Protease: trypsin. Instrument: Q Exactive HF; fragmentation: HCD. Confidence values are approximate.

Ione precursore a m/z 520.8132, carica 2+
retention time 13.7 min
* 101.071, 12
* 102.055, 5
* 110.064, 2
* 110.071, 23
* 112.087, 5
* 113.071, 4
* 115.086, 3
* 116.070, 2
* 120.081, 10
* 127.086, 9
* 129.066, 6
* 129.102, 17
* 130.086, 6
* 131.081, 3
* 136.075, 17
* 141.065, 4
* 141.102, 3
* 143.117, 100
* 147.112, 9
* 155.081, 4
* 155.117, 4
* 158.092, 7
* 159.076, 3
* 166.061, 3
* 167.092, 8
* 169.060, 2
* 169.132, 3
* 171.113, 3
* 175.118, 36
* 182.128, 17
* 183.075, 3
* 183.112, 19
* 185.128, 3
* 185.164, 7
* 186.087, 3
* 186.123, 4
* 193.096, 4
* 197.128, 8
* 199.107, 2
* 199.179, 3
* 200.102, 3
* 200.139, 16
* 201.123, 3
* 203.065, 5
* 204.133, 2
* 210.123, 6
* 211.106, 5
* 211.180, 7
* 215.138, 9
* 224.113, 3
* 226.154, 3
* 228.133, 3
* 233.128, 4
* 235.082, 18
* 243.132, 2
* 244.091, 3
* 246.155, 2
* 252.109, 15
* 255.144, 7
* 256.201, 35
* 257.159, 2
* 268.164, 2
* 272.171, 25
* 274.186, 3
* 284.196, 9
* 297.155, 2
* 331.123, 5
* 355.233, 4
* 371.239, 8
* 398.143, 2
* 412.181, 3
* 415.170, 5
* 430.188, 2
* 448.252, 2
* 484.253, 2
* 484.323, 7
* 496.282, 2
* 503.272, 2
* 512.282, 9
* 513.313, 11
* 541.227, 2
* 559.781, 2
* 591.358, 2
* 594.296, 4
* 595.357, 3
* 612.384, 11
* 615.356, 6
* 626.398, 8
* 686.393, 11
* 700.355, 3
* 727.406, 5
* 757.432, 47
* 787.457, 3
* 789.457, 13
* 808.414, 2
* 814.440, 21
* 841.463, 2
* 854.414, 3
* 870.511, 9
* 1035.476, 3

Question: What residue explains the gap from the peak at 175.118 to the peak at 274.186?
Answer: The spacing of 99.068 matches valine (V), whose residue mass is 99.068.

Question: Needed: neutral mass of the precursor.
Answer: First m/z − 1.00728, then × 2: 1039.612 Da.

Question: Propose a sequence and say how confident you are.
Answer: (cam)-IIAAGANVVR [very likely]

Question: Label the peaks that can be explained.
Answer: 143.117 = a1 | 757.432 = y8 | 175.118 = y1 | 256.201 = a2 | 686.393 = y7 | 870.511 = y9 | 284.196 = b2 | 158.092 = y1-NH3 | 615.356 = y6 | 112.087 = imm(R-NH3) | 355.233 = b3 | 200.102 = internal-AAG | 171.113 = b1 | 274.186 = y2 | 257.159 = y2-NH3

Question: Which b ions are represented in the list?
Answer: b1, b2 and b3.

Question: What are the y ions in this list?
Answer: y1, y2, y6, y7, y8 and y9.

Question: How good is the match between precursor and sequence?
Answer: Referenced to the computed m/z of 520.8142, the error is -1.9 ppm.